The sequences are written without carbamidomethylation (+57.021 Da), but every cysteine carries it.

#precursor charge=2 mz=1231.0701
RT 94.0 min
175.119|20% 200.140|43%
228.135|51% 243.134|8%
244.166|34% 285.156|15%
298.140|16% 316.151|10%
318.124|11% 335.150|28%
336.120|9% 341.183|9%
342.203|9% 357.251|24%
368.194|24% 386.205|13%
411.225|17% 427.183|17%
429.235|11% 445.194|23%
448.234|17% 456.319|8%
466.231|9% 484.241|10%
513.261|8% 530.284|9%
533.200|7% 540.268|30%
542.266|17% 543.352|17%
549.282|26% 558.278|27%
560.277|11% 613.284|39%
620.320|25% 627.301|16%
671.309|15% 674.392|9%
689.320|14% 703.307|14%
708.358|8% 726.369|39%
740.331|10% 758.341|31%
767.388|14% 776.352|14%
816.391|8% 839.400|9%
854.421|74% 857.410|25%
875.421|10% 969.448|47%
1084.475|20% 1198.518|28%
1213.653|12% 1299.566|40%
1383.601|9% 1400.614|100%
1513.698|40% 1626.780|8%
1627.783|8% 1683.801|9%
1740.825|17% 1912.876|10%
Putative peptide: NLGTYGDGGLITTNDDSFATICR
Conf.: secure, 99%
Also possible: none
Modifications: only the fixed ones
Chemical formula: C103H161N29O39S
Monoisotopic mass: 2460.1227 Da
Mass error: +1.2 ppm
Matched intensity: 54%
Bond coverage: 19 of 22
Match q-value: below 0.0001
Protein: DegT/DnrJ/EryC1/StrS aminotransferase family protein (degT, D5RFH1)
Taxon: Fusobacterium nucleatum
Precursor neutral mass: 2460.126 Da
Peak labels:
y1	175.119
a2	200.140
b2	228.135
b3	285.156
y2-NH3	318.124
y2	335.150
int(YGD)	336.120
b4-H2O	368.194
b4	386.205
y3	448.234
y4	549.282
y5	620.320
b7-H2O	703.307
y6	767.388
y7	854.421
y8	969.448
y9	1084.475
y10	1198.518
y11	1299.566
y12	1400.614
y13	1513.698
y14	1626.780
y14 13C	1627.783
y15	1683.801
y16	1740.825
b19	1912.876

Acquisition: Sample organism: Fusobacterium nucleatum subsp. nucleatum ATCC 23726. Sample conditions: strain: ATCC 23726; material: cells; genome: NZ_CP028109.1. Proteins were proteolysed with trypsin. Acquisition: HCD on Orbitrap Fusion.